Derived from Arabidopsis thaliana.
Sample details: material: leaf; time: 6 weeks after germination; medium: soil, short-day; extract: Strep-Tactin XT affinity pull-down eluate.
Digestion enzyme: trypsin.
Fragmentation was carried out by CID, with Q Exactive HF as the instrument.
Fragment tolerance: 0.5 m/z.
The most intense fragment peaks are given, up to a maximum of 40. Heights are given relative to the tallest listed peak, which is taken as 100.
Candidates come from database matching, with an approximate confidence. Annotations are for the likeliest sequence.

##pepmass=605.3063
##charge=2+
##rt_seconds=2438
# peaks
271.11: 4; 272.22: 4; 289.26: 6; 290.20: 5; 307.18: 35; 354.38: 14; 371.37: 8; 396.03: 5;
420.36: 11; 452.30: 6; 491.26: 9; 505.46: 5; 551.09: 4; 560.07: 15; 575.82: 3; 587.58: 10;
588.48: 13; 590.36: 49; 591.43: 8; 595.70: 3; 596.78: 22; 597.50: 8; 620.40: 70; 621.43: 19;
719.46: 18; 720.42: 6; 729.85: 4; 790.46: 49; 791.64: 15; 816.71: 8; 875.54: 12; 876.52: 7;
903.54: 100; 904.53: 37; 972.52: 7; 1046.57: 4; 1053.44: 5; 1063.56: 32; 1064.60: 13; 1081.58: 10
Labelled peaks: b8 = 903.54, b5 = 620.40, y5 = 590.36, b7 = 790.46, b8 iso1 = 904.53, y2 = 307.18, b9 = 1063.56, b5 iso1 = 621.43, b6 = 719.46, b7 iso1 = 791.64, b9 iso1 = 1064.60, a8 = 875.54, y3 = 420.36, y4 = 491.26, y5 iso1 = 591.43, b6 iso1 = 720.42, y2-H2O = 289.26, b8++ = 452.30, b4 = 505.46, y9 = 1053.44, b9-NH3 = 1046.57
Candidate: RGQYDVALC(+57.02)K
Assignment confidence: near certain, 99%
Modifications: carbamidomethylation on C9; Precursor mass error: +0.7 ppm; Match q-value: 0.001; Observed mass: 1208.598 Da; Order not shown by the fragments: G2-Y4